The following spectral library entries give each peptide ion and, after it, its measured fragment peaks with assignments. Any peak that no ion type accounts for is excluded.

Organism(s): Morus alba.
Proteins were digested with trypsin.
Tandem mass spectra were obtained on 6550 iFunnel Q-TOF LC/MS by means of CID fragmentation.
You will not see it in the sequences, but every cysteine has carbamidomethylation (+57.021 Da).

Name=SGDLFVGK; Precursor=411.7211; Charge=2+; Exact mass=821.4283
# mass	int	Annotation
117.065	0.56	a(2)
120.079	0.70	Imm-F
129.101	0.13	y(1)-H2O
145.058	0.94	b(2)
147.110	0.28	y(1)
204.134	0.29	y(2)
260.087	0.51	b(3)
261.158	0.12	int LF
303.205	0.17	y(3)
355.156	0.07	b(4)-H2O
450.273	0.63	y(4)
502.226	0.20	b(5)-H2O
520.250	0.06	b(5)
563.356	0.45	y(5)
678.381	1.00	y(6)
735.395	0.41	y(7)
END
Confidence: very strong